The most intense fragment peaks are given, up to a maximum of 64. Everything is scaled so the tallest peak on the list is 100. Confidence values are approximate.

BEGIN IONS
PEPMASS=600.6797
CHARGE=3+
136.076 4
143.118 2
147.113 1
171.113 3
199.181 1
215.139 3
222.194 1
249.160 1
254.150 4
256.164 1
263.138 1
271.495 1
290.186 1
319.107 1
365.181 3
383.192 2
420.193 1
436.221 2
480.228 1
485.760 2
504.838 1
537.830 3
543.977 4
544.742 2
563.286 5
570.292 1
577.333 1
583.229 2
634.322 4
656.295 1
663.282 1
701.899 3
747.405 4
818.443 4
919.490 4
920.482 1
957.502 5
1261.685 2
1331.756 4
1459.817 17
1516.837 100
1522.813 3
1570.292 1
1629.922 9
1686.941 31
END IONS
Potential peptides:
  LGIGGAQELSLR[Label:13C(6)15N(4)]PLEAR[Label:13C(6)15N(4)], probability 0.99
Modifications: a heavy SILAC label on R12 and a heavy SILAC label on R17
Calculated mass: 1799.0168 Da
Precursor error: +0.3 ppm
Intensity explained: 71%
Bonds covered: 8 of 16
From protein: Phostensin (PPP1R18, Q6NYC8)
Location: 154-170
Taxon: Homo sapiens
Fragment assignments:
ion	m/z
y2	256.164
y9^2	537.830
y11	1331.756
y12^2	701.899
y13	1459.817
y14	1516.837
y15	1629.922
y15^3	543.977
y16	1686.941
b2	171.113
y5-18	577.333
a2	143.118

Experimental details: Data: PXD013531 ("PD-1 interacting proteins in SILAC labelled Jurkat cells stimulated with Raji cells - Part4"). In terms of species, the sample is from Homo sapiens. Protease for the digest: trypsin. Spectrometer: Orbitrap Fusion Lumos. Peaks come from MaxQuant's processed lists, in which most multiply charged fragments are given as 1+.